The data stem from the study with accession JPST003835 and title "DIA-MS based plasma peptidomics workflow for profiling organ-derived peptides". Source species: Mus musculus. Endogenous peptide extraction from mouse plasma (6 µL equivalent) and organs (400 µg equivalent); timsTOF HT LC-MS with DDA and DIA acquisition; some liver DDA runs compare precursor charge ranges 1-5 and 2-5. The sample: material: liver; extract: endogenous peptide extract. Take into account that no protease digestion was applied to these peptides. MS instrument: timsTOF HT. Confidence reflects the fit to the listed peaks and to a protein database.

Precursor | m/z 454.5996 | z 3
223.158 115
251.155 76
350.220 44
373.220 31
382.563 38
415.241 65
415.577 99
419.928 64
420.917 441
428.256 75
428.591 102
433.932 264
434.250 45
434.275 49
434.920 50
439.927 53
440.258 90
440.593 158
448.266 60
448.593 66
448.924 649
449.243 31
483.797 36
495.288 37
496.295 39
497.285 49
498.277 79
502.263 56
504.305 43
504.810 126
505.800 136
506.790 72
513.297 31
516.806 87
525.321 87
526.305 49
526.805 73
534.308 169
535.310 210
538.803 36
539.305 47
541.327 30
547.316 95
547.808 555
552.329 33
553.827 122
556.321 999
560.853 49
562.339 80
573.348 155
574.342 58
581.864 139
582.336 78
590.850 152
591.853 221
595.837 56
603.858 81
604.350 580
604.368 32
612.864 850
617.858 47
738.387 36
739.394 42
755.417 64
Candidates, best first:
1. HIVTRPRERPT [0.99]
Modified residues: none; Formula: C58H100N22O16; Calculated monoisotopic mass: 1360.7688 Da; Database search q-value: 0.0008; Source protein: NADH dehydrogenase [ubiquinone] 1 beta subcomplex subunit 9 (Ndufb9, Q9CQJ8); Protein positions: 169-179; Observed mass: 1360.777 Da; Order not shown by the fragments: T4-R5, P6-R7, R9-T11
Fragment ions:
223.158 a2
350.220 b3
373.220 y3
448.593 p-H2O 3+
448.924 p-NH3 3+
495.288 b8 2+
498.277 y8-NH3 2+
502.263 y4
506.790 y8 2+
539.305 internal RPRE
547.316 y9-H2O 2+
547.808 y9-NH3 2+
556.321 y9 2+
603.858 y10-H2O 2+
604.350 y10-NH3 2+
612.864 y10 2+
738.387 y6-NH3
755.417 y6